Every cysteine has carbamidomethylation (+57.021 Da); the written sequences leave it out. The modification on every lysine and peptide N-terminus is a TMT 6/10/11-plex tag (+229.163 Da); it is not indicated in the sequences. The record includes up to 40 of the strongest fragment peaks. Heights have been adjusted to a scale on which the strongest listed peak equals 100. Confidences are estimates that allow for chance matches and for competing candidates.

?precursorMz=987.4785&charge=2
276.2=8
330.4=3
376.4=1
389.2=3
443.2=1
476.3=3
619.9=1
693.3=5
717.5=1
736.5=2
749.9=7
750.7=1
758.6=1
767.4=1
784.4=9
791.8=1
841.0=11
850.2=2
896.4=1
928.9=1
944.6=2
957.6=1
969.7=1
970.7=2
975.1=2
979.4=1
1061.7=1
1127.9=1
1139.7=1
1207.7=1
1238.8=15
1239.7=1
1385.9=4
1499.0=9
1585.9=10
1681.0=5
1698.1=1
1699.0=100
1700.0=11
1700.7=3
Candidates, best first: {"GM(+15.99)YGIENEVFLSLPC": 0.99}
Elemental formula: C85[13C]4H137N18[15N]O27S2
Monoisotopic mass: 1972.9477 Da
Precursor error: -2.7 ppm
Intensity explained: 72%
Bonds covered: 6 of 14
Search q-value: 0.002
Termini: one end was not made by the enzyme
Stretches of unproven order: G1-E8, P14-C15
What each peak is:
  276.2 y2
  389.2 y3
  476.3 y4
  736.5 y6
  1139.7 b8
  1238.8 b9
  1239.7 b9 isotope
  1385.9 b10
  1499.0 b11
  1585.9 b12
  1681.0 b13-H2O
  1699.0 b13
  1700.0 b13 isotope

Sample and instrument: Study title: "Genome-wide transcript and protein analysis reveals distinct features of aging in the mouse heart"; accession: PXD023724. Source species: Mus musculus. Recorded for this sample: strain: Diversity Outbred; material: heart; mixed in run: 10 mice of ages 6, 12 and 18 months, both sexes. The protease used was trypsin. The fragmentation method was CID, and the measurements were made on Orbitrap Fusion. Low-resolution MS/MS; allow 0.5 m/z on fragment masses.